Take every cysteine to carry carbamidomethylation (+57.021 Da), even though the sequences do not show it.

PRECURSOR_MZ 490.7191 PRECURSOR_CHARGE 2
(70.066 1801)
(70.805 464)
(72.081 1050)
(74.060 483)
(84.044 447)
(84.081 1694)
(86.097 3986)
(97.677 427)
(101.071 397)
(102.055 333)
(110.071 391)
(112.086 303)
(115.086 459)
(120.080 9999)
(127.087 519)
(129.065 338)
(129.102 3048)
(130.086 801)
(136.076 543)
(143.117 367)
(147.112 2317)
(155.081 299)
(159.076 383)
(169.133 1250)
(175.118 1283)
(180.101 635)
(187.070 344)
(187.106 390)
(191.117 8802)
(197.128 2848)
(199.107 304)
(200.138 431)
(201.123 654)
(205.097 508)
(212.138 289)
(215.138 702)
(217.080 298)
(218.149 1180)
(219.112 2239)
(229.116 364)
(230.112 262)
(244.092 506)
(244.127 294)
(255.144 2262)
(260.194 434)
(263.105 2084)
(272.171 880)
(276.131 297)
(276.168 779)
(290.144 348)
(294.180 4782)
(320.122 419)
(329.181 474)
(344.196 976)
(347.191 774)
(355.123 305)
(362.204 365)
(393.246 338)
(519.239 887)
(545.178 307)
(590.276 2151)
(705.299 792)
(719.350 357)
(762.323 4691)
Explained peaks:
imm E-H2O: 84.04
imm K-NH3: 84.08
int AG-CO: 101.07
imm E: 102.06
imm F: 120.08
int AG: 129.07
y1-H2O: 129.10
y1-NH3: 130.09
y1: 147.11
int N(deam)A-CO: 159.08
int N(deam)A: 187.07
a2: 191.12
y2-H2O: 200.14
y2-NH3: 201.12
int FG: 205.10
y2: 218.15
b2: 219.11
int GN(deam)A: 244.09
b3: 276.13
int FGN(deam): 320.12
y3-H2O: 329.18
y3: 347.19
y5: 519.24
y6: 590.28
y7: 705.30
y8: 762.32
Suggested sequence: AFGN(deam)AGDEAK
Assignment confidence: 99%
Molecular formula: C41H61N11O17
Precursor error: -1.1 ppm
Intensity explained: 57%
Precursor neutral mass: 979.424 Da
Residues the ladder does not order: A1-F2, G6-D7

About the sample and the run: Enzymatic digestion was performed using trypsin. Note that the data were acquired on Q Exactive Plus with HCD fragmentation.